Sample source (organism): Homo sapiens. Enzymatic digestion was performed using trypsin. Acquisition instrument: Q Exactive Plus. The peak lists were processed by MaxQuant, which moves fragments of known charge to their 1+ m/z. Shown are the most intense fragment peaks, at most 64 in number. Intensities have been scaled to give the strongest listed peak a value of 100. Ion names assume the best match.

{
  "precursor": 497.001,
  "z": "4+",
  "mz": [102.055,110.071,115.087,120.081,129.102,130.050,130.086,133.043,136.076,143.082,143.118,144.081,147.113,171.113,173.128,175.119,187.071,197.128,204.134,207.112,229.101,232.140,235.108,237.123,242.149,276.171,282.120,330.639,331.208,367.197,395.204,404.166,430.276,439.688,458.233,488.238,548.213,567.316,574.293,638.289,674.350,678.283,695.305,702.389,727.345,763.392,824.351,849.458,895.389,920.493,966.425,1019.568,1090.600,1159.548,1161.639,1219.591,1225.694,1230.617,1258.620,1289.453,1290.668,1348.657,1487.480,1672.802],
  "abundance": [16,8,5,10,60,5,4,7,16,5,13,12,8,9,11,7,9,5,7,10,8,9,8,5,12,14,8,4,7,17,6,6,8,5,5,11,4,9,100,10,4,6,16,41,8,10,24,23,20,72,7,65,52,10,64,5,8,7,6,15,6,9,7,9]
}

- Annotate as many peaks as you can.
  175.12 -> y1 +R, 574.29 -> y5, 702.39 -> y6 +K, 849.46 -> y7 +F, 920.49 -> y8 +A, 1019.57 -> y9 +V, 1090.60 -> y10 +A, 1161.64 -> y11 +A, 1290.67 -> y12 +E, 674.35 -> y13^2 +G, 282.12 -> b3 +GSH, 395.20 -> b4 +L, 638.29 -> b6 +DQ, 695.31 -> b7 +G, 824.35 -> b8 +E, 895.39 -> b9 +A, 966.43 -> b10 +A, 678.28 -> b7-17, 404.17 -> b8-17^2, 439.69 -> b9-17^2, 115.09 -> int(AA-28), 143.08 -> int(AA), 143.12 -> int(AV-28), 171.11 -> int(AV), 187.07 -> int(GE), 242.15 -> int(AAV), 276.17 -> int(FK), 102.06 -> imm(E), 110.07 -> imm(H), 120.08 -> imm(F)

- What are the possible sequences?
    GSHLDQGEAAVAFKPTSNR	firm, 99%

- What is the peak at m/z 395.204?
  The identity of the m/z 395.204 peak is b4: the first 4 residues (GSHL), charge 1+.

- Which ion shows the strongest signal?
  m/z 574.293 is assigned as y5, that is, the last 5 residues (PTSNR), charge 1+.